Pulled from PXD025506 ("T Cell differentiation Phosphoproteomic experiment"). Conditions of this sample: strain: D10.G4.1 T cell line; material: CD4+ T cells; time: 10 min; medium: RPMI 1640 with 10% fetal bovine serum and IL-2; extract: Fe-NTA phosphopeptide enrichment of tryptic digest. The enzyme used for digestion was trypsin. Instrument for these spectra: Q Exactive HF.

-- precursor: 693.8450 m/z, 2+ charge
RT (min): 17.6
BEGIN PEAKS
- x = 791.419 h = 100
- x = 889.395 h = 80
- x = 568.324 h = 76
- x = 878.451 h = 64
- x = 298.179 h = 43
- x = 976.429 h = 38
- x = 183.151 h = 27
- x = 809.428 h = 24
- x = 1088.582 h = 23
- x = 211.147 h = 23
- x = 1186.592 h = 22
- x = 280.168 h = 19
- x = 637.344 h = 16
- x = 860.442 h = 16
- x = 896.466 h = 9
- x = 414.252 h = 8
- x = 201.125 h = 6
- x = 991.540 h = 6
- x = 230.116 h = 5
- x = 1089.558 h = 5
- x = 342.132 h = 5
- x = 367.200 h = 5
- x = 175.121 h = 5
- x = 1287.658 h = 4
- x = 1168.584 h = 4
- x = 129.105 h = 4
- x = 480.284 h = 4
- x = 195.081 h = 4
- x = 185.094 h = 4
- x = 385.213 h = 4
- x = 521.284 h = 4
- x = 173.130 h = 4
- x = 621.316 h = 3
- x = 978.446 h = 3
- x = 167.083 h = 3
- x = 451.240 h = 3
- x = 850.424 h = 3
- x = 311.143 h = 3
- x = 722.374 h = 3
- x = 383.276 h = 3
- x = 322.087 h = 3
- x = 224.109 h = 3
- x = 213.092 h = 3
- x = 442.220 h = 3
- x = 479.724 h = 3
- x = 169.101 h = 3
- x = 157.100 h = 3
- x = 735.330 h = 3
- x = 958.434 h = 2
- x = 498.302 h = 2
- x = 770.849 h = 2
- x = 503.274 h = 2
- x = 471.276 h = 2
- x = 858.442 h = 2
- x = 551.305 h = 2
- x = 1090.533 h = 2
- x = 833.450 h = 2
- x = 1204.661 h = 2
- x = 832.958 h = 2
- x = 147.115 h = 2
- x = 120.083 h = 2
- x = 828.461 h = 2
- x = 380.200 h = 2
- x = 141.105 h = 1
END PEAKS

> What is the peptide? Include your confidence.
LSPLSPGS[+79.9663]PGPAAR (almost certain)

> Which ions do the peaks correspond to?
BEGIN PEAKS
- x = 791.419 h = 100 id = y9-H3PO4
- x = 889.395 h = 80 id = y9
- x = 568.324 h = 76 id = y6
- x = 878.451 h = 64 id = y10-H3PO4
- x = 298.179 h = 43 id = b3
- x = 976.429 h = 38 id = y10
- x = 183.151 h = 27 id = internal PL-CO
- x = 809.428 h = 24 id = ?
- x = 1088.582 h = 23 id = y12-H3PO4
- x = 211.147 h = 23 id = internal PL
- x = 1186.592 h = 22 id = y12
- x = 280.168 h = 19 id = b3-H2O
- x = 637.344 h = 16 id = y7-H3PO4
- x = 860.442 h = 16 id = ?
- x = 896.466 h = 9 id = ?
- x = 414.252 h = 8 id = y4
- x = 201.125 h = 6 id = b2
- x = 991.540 h = 6 id = y11-H3PO4
- x = 230.116 h = 5 id = ?
- x = 1089.558 h = 5 id = ?
- x = 342.132 h = 5 id = ?
- x = 367.200 h = 5 id = ?
- x = 175.121 h = 5 id = y1
- x = 1287.658 h = 4 id = ?
- x = 1168.584 h = 4 id = y12-H2O
- x = 129.105 h = 4 id = ?
- x = 480.284 h = 4 id = b5-H2O
- x = 195.081 h = 4 id = ?
- x = 185.094 h = 4 id = internal SP
- x = 385.213 h = 4 id = internal SPLS
- x = 521.284 h = 4 id = ?
- x = 173.130 h = 4 id = a2
- x = 621.316 h = 3 id = ?
- x = 978.446 h = 3 id = ?
- x = 167.083 h = 3 id = internal SP-H2O
- x = 451.240 h = 3 id = ?
- x = 850.424 h = 3 id = ?
- x = 311.143 h = 3 id = ?
- x = 722.374 h = 3 id = ?
- x = 383.276 h = 3 id = ?
- x = 322.087 h = 3 id = ?
- x = 224.109 h = 3 id = ?
- x = 213.092 h = 3 id = ?
- x = 442.220 h = 3 id = ?
- x = 479.724 h = 3 id = y10-H2O^2+
- x = 169.101 h = 3 id = ?
- x = 157.100 h = 3 id = internal SP-CO
- x = 735.330 h = 3 id = y7
- x = 958.434 h = 2 id = y10-H2O
- x = 498.302 h = 2 id = b5
- x = 770.849 h = 2 id = ?
- x = 503.274 h = 2 id = ?
- x = 471.276 h = 2 id = y5
- x = 858.442 h = 2 id = ?
- x = 551.305 h = 2 id = y6-NH3
- x = 1090.533 h = 2 id = ?
- x = 833.450 h = 2 id = ?
- x = 1204.661 h = 2 id = ?
- x = 832.958 h = 2 id = ?
- x = 147.115 h = 2 id = ?
- x = 120.083 h = 2 id = ?
- x = 828.461 h = 2 id = ?
- x = 380.200 h = 2 id = ?
- x = 141.105 h = 1 id = ?
END PEAKS

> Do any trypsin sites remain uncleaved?
No.

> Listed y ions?
y1, y4, y5, y6, y7, y9, y10 and y12.

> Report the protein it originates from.
Zinc finger protein AEBP2 (Aebp2, Q9Z248), residues 17 to 30.